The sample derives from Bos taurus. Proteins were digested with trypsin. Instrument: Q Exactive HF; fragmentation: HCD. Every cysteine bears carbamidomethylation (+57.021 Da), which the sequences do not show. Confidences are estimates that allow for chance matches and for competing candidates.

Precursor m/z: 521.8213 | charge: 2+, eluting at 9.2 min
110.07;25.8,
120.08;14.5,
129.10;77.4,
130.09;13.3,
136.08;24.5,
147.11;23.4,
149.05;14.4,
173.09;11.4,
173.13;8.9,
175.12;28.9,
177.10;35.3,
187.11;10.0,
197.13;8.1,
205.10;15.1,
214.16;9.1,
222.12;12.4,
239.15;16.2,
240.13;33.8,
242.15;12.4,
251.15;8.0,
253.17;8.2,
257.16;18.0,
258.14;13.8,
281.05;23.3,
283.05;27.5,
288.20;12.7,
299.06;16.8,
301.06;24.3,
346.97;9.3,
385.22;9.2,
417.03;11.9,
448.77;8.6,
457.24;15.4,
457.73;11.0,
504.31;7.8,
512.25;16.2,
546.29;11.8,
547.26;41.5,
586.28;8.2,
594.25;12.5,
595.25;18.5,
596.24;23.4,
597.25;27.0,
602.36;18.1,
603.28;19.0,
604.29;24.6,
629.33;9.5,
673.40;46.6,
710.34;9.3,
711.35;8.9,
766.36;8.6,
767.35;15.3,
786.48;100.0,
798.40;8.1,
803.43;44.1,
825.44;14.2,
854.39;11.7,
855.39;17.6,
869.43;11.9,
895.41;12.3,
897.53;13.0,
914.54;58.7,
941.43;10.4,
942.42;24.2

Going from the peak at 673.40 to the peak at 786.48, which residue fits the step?
The gap amounts to 113.08; the matching residue is leucine or isoleucine (L/I) at residue mass 113.08.

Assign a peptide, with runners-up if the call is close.
KQLAINSIR, 99%

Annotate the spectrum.
175.12  y1
239.15  b2-H2O
240.13  b2-NH3
257.16  b2
288.20  y2
448.77  y8-H2O 2+
602.36  y5
673.40  y6
786.48  y7
914.54  y8

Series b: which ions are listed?
b2.

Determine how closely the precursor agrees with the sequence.
The deviation from the calculated m/z of 521.8220 is -1.4 ppm.

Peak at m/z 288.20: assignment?
m/z 288.20 represents y2, namely the last 2 residues (IR), charge 1+.